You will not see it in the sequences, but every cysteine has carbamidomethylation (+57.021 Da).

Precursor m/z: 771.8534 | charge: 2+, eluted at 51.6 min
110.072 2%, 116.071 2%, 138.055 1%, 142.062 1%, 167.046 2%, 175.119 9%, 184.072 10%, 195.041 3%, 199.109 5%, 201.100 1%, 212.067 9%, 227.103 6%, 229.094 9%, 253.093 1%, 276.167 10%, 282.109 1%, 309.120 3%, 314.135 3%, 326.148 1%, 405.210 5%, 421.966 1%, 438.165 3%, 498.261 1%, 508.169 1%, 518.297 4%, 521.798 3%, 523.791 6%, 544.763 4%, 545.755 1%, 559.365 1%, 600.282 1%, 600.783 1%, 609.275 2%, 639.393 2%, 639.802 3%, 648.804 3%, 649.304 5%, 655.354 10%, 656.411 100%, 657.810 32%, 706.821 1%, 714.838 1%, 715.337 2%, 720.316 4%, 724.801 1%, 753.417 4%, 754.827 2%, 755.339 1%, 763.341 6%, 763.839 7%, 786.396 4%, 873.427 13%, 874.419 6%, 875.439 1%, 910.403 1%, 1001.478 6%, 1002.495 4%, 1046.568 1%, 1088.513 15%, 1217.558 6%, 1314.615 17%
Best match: NNPESQSMHLETR
Conf.: 99%
Modifications: none | Formula: C61H99N21O24S | Error: +1.9 ppm | Matched intensity: 55% | Bond coverage: 12 of 12 | From protein: Eukaryotic translation initiation factor 3 subunit A (EIF3A, Q14152) | Protein's organism: Homo sapiens | Neutral mass: 1541.692 Da | Order not fixed by the main ion series: none
Marked peaks:
175.119 y1+
276.167 y2+
405.210 y3+
518.297 y4+
655.354 y5+
786.396 y6+
873.427 y7+
1001.478 y8+
1088.513 y9+
544.763 y9++
1217.558 y10+
1314.615 y11+
657.810 y11++
714.838 y12++
229.094 b2+
326.148 b3+
600.282 y10-H2O++
648.804 y11-H2O++
649.304 y11-NH3++
212.067 b2-NH3+
309.120 b3-NH3+
438.165 b4-NH3+
201.100 a2+
763.341 precursor-NH3++
199.109 internal-PE-CO
227.103 internal-PE
314.135 internal-PES
110.072 immonium H
600.783 y10-H2O++ isotope
715.337 y12++ isotope
763.839 precursor-NH3++ isotope

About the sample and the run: In terms of species, the sample is from Homo sapiens. These are HCD spectra.